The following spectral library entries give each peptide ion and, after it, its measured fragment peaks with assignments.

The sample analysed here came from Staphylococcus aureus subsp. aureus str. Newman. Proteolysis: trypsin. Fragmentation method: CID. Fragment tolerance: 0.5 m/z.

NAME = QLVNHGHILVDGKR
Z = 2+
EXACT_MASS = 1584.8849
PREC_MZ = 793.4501
# Mass	I	annotation
333.2	15
360.2	158	y3
378.3	30
475.4	36	y4
520.8	20
547.4	23
566.4	37	y10^2
574.4	48
575.3	35
592.4	16
606.0	22
623.5	46	y11^2
625.9	41
632.4	39	b6-NH3
635.1	231
649.5	15	b6
650.7	18
665.4	18
670.3	18
672.9	61	y12^2
678.9	45
687.6	73	y6
705.6	20
728.8	15
729.4	15
734.7	15
741.2	16
749.5	19
758.8	19
763.7	22
765.7	15
766.8	51
767.5	81
768.5	23
769.5	44	b7-NH3
770.9	15
775.8	911
776.5	416
781.4	25
784.7	999	precursor-H2O^2
785.5	55
800.7	40	y7
881.6	17	b8-H2O
882.6	36	b8-NH3
937.7	47	y8
955.8	14
994.7	131	y9
995.6	47
1012.7	28	b9
1037.8	18
1094.8	38	b10-NH3
1097.7	30
1098.6	18
1111.7	16	b10
1131.8	52	y10
1192.8	17
1208.8	103	b11-H2O
1209.7	234	b11-NH3
1210.6	23	b11-NH3 iso1
1226.8	50	b11
1245.9	28	y11
1344.9	16
1394.1	19
1394.9	59	b13-NH3
Posterior probability: 99%